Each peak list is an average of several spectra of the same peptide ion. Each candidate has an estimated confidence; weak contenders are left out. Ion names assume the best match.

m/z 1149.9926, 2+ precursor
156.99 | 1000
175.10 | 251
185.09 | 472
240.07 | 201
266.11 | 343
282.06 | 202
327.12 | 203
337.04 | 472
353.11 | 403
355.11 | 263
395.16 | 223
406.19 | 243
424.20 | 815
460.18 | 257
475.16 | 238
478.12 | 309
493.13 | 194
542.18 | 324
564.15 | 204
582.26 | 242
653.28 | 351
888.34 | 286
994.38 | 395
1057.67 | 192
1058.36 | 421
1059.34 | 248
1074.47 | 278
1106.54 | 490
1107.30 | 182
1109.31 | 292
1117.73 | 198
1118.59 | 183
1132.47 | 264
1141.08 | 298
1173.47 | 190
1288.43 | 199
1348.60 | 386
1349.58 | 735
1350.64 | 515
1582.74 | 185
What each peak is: 175.10: y1+ +R, 395.16: y3+ +GY, 542.18: y4+ +M[Oxidation], 888.34: y8+, 1058.36: y10+ +GL, 1173.47: y11+ +D, 1288.43: y12+ +D, 1106.54: y22++, 185.09: b2+ +SP, 282.06: b3+ +P, 353.11: b4+ +A, 424.20: b5+ +A, 582.26: b7+ +SA, 653.28: b8+ +A, 406.19: b5-H2O+, 493.13: b6-H2O+, 564.15: b7-H2O+, 994.38: b11-NH3+, 156.99: a2+, 1141.08: precursor-H2O++, 1059.34: y10+ isotope
ID: SPPAASAATQEDDGLSSGDM[Oxidation]GYR
Confidence in the match: 0.99
Modified residues: oxidation on M20
Formula: C92H143N27O40S
Monoisotopic mass: 2297.9706 Da
Bond coverage: 14 of 22
Residues whose order the peaks leave open: S6-A7, T9-E11, G14-L15, S16-D19, G21-Y22

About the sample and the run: In terms of species, the sample is from Zea mays. MS/MS fragmentation: HCD. Fragment tolerance: 0.5 m/z.